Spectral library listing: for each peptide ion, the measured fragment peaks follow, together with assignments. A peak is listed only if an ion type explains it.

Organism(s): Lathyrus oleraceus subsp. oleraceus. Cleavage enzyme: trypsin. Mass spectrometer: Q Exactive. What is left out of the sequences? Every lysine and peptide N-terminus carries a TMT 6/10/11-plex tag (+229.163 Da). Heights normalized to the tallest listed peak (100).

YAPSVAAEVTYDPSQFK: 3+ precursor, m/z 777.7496
120.081 ... 9 (imm F)
136.076 ... 16 (imm Y)
183.113 ... 6 (internal VT-H2O)
201.087 ... 14 (internal AE)
201.123 ... 10 (internal VT)
230.170 ... 52 (whole tag)
376.275 ... 41 (y1)
393.233 ... 26 (b1)
436.276 ... 7 (a2)
464.270 ... 50 (b2)
523.344 ... 35 (y2)
630.345 ... 34 (b4-H2O)
634.374 ... 10 (y3-NH3)
648.355 ... 53 (b4)
651.404 ... 11 (y3)
719.430 ... 18 (a5)
729.414 ... 41 (b5-H2O)
738.435 ... 21 (y4)
747.424 ... 96 (b5)
818.461 ... 100 (b6)
835.486 ... 80 (y5)
889.498 ... 38 (b7)
950.518 ... 9 (y6)
1018.541 ... 28 (b8)
Conf.: 0.99

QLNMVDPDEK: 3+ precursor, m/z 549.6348
185.092 ... 11 (internal DP-CO)
213.087 ... 11 (internal DP)
230.170 ... 54 (whole tag)
358.228 ... 45 (b1)
376.275 ... 31 (y1)
443.317 ... 5 (a2)
471.313 ... 29 (b2)
487.308 ... 10 (y2-H2O)
505.318 ... 39 (y2)
557.361 ... 14 (a3)
585.355 ... 100 (b3)
620.345 ... 43 (y3)
688.400 ... 15 (a4)
716.394 ... 38 (b4)
717.397 ... 41 (y4)
832.425 ... 6 (y5)
930.490 ... 7 (b6)
Conf.: 0.99

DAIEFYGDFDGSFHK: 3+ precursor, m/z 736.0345
110.072 ... 31 (imm H)
120.081 ... 95 (imm F)
136.076 ... 50 (imm Y)
230.170 ... 55 (whole tag)
235.108 ... 9 (internal SF)
263.103 ... 7 (internal DF)
285.134 ... 6 (internal FH)
330.705 ... 6 (y3²⁺)
336.119 ... 8 (internal YGD)
345.197 ... 25 (b1)
376.276 ... 87 (y1)
388.239 ... 14 (a2)
416.234 ... 47 (b2)
501.324 ... 14 (a3)
513.335 ... 90 (y2)
529.319 ... 43 (b3)
630.367 ... 14 (a4)
658.361 ... 100 (b4)
660.405 ... 11 (y3)
777.435 ... 13 (a5)
804.458 ... 21 (y5)
805.428 ... 47 (b5)
919.481 ... 8 (y6)
968.495 ... 7 (b6)
1140.543 ... 19 (b8)
Conf.: 0.99

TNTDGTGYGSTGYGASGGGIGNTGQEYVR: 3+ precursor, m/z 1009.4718
136.076 ... 98 (imm Y)
175.119 ... 48 (y1)
193.097 ... 16 (internal GY-CO)
221.093 ... 17 (internal GY)
230.170 ... 24 (whole tag)
257.161 ... 9 (y2-NH3)
259.104 ... 11 (internal SGGG)
274.188 ... 14 (y2)
278.114 ... 10 (internal GYG)
331.216 ... 10 (b1)
437.251 ... 29 (y3)
445.261 ... 14 (b2)
518.315 ... 11 (a3)
546.308 ... 23 (b3)
566.294 ... 13 (y4)
661.335 ... 100 (b4)
718.356 ... 18 (b5)
751.373 ... 28 (y6)
801.394 ... 17 (b6-H2O)
819.404 ... 30 (b6)
852.421 ... 40 (y7)
858.415 ... 30 (b7-H2O)
876.426 ... 66 (b7)
966.461 ... 16 (y8)
1006.466 ... 11 (y9-NH3)
1011.494 ... 26 (a8)
1023.486 ... 70 (y9)
1039.490 ... 30 (b8)
1096.513 ... 35 (b9)
1165.536 ... 10 (b10-H2O)
1193.585 ... 14 (y11)
1307.630 ... 31 (y13)
1341.609 ... 10 (b12)
1394.667 ... 34 (y14)
Conf.: 0.99